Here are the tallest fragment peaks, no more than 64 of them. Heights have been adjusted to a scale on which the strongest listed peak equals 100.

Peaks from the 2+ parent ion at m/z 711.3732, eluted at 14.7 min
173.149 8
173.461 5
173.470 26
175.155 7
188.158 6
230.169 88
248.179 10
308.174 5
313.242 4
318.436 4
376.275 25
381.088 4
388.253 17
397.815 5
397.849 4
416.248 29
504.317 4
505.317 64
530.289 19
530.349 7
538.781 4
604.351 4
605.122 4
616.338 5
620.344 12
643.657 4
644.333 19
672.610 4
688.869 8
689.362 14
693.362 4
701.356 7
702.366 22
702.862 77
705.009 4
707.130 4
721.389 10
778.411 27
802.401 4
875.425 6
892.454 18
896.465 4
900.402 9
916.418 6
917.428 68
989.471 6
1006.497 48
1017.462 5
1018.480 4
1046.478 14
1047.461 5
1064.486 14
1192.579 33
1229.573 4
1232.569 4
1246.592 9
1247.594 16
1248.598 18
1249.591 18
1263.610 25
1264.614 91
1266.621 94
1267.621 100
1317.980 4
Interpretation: (+229.16)-WNNGTDEK(+229.16)
Est. probability: 0.99
Modifications: a TMT 6/10/11-plex tag on the N-terminus and a TMT 6/10/11-plex tag on K8
Molecular formula: C56[13C]8H98N14[15N]2O20
Error: -2.4 ppm
Protein: ATP synthase subunit alpha (CTHT_0073120, G0SHR7)
Residues: 230-237
Species: Chaetomium thermophilum
Observed mass: 1420.732 Da
Order taken from the database: none
What each peak is:
- 230.17: tag ion
- 376.28: y1
- 388.25: a1
- 416.25: b1
- 505.32: y2
- 530.29: b2
- 616.34: a3
- 620.34: y3
- 644.33: b3
- 701.36: b4
- 702.37: precursor-H2O++
- 702.86: precursor-NH3++
- 721.39: y4
- 778.41: y5
- 802.40: b5
- 875.43: y6-NH3
- 892.45: y6
- 900.40: b6-NH3
- 917.43: b6
- 989.47: y7-NH3
- 1006.50: y7
- 1018.48: a7
- 1046.48: b7

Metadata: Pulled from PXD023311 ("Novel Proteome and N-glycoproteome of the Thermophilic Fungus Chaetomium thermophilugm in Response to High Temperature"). This sample is of Thermochaetoides thermophila origin. Sample details: strain: CGMCC 3.17990; material: mycelium; medium: CCM medium; time: 3 days growth; temperature: 30, 50 and 55 °C mixed in one TMT set; fraction: 11. The proteins were cleaved with trypsin. Instrument: Q Exactive Plus; fragmentation: HCD.